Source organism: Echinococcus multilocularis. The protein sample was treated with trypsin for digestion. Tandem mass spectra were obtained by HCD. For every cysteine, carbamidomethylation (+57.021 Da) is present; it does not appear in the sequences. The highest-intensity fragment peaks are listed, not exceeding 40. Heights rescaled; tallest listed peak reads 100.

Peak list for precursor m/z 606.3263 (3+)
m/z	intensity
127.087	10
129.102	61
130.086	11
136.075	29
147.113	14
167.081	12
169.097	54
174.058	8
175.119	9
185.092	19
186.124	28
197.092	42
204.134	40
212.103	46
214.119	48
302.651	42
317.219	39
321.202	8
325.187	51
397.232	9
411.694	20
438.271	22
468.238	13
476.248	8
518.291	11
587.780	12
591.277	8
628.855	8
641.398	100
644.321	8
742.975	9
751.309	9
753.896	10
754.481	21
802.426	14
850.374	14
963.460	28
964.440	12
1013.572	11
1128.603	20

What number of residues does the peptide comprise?
16 residues in total.

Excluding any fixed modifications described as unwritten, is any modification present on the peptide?
No.

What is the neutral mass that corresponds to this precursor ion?
1815.957 Da, calculated as (m/z − 1.00728) × 3.

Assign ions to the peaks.
129.102,y1-H2O
130.086,y1-NH3
136.075,Y immonium
147.113,y1
167.081,internal PS-H2O
185.092,internal PS
186.124,a2
197.092,b2-NH3
204.134,y2
212.103,internal NP
214.119,b2
317.219,y3
321.202,y6++
325.187,internal LPN
438.271,internal LPNI
476.248,internal PSYK
591.277,internal PSYKD
628.855,y11++
641.398,y6
751.309,internal PSYKDC
753.896,y13++
754.481,y7
802.426,y14++
1013.572,y9
1128.603,y10

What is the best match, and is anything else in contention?
VNPSYKDCVLPNILGK
Estimated probability: 99%

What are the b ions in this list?
b2.

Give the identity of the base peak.
m/z 641.398: y6, the last 6 residues (PNILGK), charge 1+.

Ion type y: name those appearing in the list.
y1, y2, y3, y6, y7, y9, y10, y11, y13 and y14.